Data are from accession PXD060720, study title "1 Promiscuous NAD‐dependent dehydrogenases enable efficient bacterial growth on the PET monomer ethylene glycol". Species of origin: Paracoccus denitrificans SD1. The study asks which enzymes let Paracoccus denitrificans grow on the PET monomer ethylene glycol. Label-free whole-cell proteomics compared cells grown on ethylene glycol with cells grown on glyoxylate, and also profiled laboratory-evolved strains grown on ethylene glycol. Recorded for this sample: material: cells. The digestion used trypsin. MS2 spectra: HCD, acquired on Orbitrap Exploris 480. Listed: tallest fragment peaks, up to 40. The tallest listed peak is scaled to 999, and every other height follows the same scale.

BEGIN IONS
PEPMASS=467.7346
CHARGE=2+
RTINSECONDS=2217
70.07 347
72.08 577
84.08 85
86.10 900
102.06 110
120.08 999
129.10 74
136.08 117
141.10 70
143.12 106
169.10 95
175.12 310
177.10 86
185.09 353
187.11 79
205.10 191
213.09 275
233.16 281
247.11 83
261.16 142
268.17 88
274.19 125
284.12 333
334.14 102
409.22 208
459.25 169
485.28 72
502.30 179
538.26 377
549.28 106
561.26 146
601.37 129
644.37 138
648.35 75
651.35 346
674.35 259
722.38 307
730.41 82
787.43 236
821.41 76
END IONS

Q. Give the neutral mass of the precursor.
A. Evaluating 2 × (m/z − 1.00728) gives 933.455 Da.

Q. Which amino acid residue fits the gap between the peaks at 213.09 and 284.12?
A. Taking the difference yields 71.03, in agreement with alanine (A), residue mass 71.04.

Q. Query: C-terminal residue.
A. Arginine (R).

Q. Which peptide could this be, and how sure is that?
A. DPALEFSR, confident

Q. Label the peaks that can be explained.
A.
70.07  immonium P
86.10  immonium L/I
102.06  immonium E
120.08  immonium F
141.10  int. PA-CO
169.10  int. PA
175.12  y1
185.09  a2
213.09  b2
284.12  b3
409.22  y3
538.26  y4
651.35  y5
722.38  y6
Another precursor seems to contribute: FGEVVEVR, 2+, precursor 467.75. Ions: b2 205.10, y2 274.19, b3 334.14, y4 502.30, y5 601.37, y6 730.41, y7 787.43